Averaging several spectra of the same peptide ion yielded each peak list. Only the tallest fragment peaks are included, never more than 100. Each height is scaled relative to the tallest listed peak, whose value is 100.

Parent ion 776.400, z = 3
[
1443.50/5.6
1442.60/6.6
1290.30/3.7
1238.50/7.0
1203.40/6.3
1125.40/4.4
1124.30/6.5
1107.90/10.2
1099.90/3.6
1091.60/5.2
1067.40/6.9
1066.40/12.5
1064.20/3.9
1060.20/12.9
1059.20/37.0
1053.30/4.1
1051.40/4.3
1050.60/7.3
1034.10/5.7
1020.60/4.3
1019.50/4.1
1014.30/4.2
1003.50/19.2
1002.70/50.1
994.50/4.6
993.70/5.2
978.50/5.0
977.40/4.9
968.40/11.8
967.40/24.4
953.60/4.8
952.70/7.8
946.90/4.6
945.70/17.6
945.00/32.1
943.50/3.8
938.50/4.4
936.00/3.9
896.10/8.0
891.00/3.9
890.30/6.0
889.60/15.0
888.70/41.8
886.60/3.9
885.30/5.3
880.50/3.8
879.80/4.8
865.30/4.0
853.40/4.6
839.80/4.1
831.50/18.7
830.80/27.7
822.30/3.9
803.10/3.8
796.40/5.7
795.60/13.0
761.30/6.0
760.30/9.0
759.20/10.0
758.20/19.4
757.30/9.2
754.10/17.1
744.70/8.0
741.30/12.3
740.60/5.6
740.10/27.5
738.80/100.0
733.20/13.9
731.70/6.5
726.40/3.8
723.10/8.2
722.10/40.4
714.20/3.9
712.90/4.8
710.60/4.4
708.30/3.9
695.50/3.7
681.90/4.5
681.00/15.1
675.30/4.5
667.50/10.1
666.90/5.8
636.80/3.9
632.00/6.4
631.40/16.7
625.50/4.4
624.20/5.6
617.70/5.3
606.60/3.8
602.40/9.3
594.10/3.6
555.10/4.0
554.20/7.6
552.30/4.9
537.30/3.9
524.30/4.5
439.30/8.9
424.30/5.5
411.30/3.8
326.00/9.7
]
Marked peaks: y3 (424.30); y4 (537.30); y7 (853.40); y8 (967.40); y9 (1066.40); y10^2 (602.40); y13 (1442.60); y13^2 (722.10); y14^2 (795.60); y15^2 (830.80); y16^2 (888.70); y17^2 (945.00); y18^2 (1002.70); y19^2 (1059.20); y20^2 (1107.90); y20^3 (738.80); b4 (439.30); b5 (552.30); b6 (667.50); b12^2 (631.40); b13^2 (681.00); b17^2 (896.10); b18^2 (952.70); b19^2 (1034.10); y8 M+1 (968.40); y9 M+1 (1067.40); y13 M+1 (1443.50)
Putative peptide: IPLDLDAFPAAHVNGC[+57.0215]VLYNK - confident
Mods: carbamidomethylation on C16; Calculated monoisotopic mass: 2326.1780 Da; Bonds covered: 15 of 20; Species: Schizosaccharomyces pombe; Residues the ladder does not order: P9-A11, G15-V17, N20-K21

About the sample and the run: Organism: Schizosaccharomyces pombe. Precursors were fragmented using CID. Expect fragment mass errors of up to 0.5 m/z.